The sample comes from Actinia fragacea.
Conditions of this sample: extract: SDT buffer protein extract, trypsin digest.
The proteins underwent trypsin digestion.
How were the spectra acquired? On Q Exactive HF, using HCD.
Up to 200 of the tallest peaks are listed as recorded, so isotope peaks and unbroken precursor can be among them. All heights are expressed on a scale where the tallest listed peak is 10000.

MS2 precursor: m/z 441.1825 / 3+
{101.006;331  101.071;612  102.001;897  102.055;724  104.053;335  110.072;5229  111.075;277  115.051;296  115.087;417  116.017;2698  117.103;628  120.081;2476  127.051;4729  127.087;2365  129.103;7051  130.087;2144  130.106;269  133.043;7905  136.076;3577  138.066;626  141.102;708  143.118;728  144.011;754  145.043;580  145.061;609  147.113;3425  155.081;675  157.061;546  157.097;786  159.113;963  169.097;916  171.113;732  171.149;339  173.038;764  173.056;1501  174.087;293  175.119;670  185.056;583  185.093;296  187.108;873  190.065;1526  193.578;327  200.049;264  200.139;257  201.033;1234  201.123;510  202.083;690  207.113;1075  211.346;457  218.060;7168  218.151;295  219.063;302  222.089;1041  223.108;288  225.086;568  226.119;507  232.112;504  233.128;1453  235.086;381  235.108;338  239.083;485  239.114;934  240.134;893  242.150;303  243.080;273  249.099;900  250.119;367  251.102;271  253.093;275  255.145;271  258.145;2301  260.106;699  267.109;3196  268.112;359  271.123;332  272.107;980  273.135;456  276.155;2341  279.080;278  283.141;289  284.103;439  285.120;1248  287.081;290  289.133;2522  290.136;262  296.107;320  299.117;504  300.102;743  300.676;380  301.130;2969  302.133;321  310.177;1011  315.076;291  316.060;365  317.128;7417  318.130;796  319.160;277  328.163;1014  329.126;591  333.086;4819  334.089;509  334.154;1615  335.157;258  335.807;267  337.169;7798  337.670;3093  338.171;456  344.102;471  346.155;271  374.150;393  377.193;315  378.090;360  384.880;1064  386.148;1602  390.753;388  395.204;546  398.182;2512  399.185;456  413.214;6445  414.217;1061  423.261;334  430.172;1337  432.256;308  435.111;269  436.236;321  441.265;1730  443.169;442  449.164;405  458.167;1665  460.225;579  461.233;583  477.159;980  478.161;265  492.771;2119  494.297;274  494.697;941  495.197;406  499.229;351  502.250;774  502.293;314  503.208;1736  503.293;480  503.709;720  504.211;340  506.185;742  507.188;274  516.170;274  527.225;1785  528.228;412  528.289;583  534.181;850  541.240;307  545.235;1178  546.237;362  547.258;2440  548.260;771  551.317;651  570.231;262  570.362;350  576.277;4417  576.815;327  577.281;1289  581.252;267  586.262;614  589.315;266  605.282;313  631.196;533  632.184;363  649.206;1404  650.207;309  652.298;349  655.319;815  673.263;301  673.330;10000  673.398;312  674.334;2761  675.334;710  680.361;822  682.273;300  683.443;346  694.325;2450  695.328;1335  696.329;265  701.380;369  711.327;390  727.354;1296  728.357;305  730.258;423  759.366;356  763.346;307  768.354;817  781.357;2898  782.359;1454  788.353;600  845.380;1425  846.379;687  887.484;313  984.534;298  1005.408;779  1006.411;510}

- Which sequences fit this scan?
  1. C[Carbamidomethyl]GVC[Carbamidomethyl]GDPYHEK (99%)

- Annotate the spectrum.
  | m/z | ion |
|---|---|
| 673.330 | y5 |
| 133.043 | a1 |
| 337.169 | y5(2+) |
| 317.128 | b3 |
| 218.060 | b2 |
| 129.103 | y1-H2O |
| 413.214 | y3 |
| 110.072 | immonium H |
| 333.086 | int C[Carbamidomethyl]GD |
| 576.277 | y4 |
| 136.076 | immonium Y |
| 147.113 | y1 |
| 267.109 | int HE |
| 337.670 | y5(2+) iso1 |
| 301.130 | int YH |
| 674.334 | y5 iso1 |
| 289.133 | a3 |
| 398.182 | int PYH |
| 276.155 | y2 |
| 258.145 | y2-H2O |
| 130.087 | y1-NH3 |
| 527.225 | int PYHE |
| 503.208 | y8(2+) |
| 190.065 | a2 |
| 173.056 | int GD |
| 845.380 | y7 |
| 649.206 | b6 |
| 430.172 | int YHE |
| 577.281 | y4 iso1 |
| 207.113 | y3(2+) |
| 414.217 | y3 iso1 |
| 328.163 | y5-H2O(2+) |
| 477.159 | b4 |
| 494.697 | y8-NH3(2+) |
| 239.114 | int HE-CO |
| 249.099 | int HE-H2O |
| 534.181 | b5 |
| 655.319 | y5-H2O |
| 318.130 | b3 iso1 |
| 157.097 | int GV |
| 1005.408 | y8 |
| 506.185 | a5 |
| 102.055 | immonium E |
| 503.709 | y8(2+) iso1 |
| 675.334 | y5 iso2 |
| 260.106 | int VC[Carbamidomethyl] |
| 846.379 | y7 iso1 |
| 145.061 | int GD-CO |
| 788.353 | y6 |
| 395.204 | y3-H2O |
| 631.196 | b6-H2O |
| 1006.411 | y8 iso1 |
| 334.089 | int C[Carbamidomethyl]GD iso1 |
| 299.117 | b3-H2O |
| 232.112 | int VC[Carbamidomethyl]-CO |
| 338.171 | y5(2+) iso2 |
| 399.185 | int PYH iso1 |
| 273.135 | int YH-CO |
| 528.228 | int PYHE iso1 |
| 495.197 | y8-NH3(2+) iso1 |
| 449.164 | a4 |
| 374.150 | int GVC[Carbamidomethyl]G |
| 268.112 | int HE iso1 |
| 504.211 | y8(2+) iso2 |
| 302.133 | int YH iso1 |
| 650.207 | b6 iso1 |
| 219.063 | b2 iso1 |
| 111.075 | immonium H iso1 |
| 507.188 | a5 iso1 |
| 516.170 | b5-H2O |
| 130.106 | y1-H2O iso1 |
| 581.252 | y10(2+) |
| 335.807 | y8(3+) |
| 478.161 | b4 iso1 |
| 200.049 | b2-H2O |
| 290.136 | a3 iso1 |